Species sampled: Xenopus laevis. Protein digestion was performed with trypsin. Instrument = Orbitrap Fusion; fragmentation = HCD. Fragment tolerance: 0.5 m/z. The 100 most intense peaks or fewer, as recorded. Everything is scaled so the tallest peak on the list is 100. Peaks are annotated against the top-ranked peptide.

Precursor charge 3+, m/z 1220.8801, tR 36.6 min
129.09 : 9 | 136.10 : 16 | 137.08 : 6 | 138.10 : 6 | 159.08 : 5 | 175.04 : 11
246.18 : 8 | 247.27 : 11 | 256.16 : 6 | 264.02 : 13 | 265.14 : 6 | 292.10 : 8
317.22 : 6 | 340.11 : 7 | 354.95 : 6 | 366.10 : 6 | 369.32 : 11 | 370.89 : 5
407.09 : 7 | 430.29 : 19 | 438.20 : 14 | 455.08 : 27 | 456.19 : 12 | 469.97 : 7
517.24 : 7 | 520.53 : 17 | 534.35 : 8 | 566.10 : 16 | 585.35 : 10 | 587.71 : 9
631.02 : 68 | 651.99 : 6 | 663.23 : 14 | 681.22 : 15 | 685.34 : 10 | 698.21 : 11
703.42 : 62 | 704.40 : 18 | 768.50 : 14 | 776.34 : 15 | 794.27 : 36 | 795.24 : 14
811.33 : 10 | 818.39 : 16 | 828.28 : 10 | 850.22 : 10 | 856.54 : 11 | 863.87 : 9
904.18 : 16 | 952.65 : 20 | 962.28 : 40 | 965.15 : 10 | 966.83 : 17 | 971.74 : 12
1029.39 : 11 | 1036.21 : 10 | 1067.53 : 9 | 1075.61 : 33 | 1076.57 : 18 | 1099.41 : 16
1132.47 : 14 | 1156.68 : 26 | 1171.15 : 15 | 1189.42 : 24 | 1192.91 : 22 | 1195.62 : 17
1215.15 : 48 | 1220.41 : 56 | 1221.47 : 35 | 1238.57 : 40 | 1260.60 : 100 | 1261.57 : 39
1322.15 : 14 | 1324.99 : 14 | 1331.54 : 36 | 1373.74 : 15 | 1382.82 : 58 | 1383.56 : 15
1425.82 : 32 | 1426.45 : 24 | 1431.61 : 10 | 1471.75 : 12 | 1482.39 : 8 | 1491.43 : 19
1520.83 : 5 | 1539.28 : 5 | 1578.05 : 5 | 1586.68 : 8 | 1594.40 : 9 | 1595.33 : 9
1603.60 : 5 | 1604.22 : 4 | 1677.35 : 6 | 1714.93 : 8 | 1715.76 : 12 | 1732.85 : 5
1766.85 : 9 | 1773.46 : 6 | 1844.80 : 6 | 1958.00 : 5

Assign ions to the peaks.
175.04 -> y1 +R; 246.18 -> y2 +A; 317.22 -> y3 +A; 159.08 -> y3^2+; 430.29 -> y4 +L; 703.42 -> y7 +GSE; 818.39 -> y8 +D; 962.28 -> y10 +SG; 1260.60 -> y13 +PSN; 631.02 -> y13^2+; 1331.54 -> y14 +A; 1714.93 -> y18; 1075.61 -> y22^2+; 1132.47 -> y23^2+ +N; 1189.42 -> y24^2+ +N; 1324.99 -> y27^2+ +SSP; 1425.82 -> y30^2+ +SGG; 1482.39 -> y31^2+ +L; 1539.28 -> y32^2+ +N; 1603.60 -> y33^2+ +E; 1766.85 -> y35^2+ +YY; 292.10 -> b2 +QY; 455.08 -> b3 +Y; 698.21 -> b5 +EN; 811.33 -> b6 +L; 1099.41 -> b10; 1471.75 -> y16-H2O; 566.10 -> b4-H2O; 681.22 -> b5-NH3; 794.27 -> b6-NH3; 965.15 -> b18-H2O^2+; 1156.68 -> b22-H2O^2+; 264.02 -> a2; 438.20 -> b3-NH3 or y9^2+; 685.34 -> y7-H2O or y21^3+; 1215.15 -> parent-H2O^3+; 136.10 -> Imm-Y; 704.40 -> y7 M+1; 795.24 -> b6-NH3 M+1; 1261.57 -> y13 M+1

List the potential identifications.
1. QYYENLSGGSSPNNPHNSPQSAAPSNSGDGSELAAR - 0.99

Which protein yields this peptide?
Elongation factor 1-delta (eef1d.L, A0A8J1KVI4), residues 430 to 465.

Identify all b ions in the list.
b2, b3, b5, b6 and b10.

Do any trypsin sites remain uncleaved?
Zero missed sites.

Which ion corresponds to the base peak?
The peak at m/z 1260.60 belongs to y13, i.e. the last 13 residues (PSNSGDGSELAAR), charge 1+.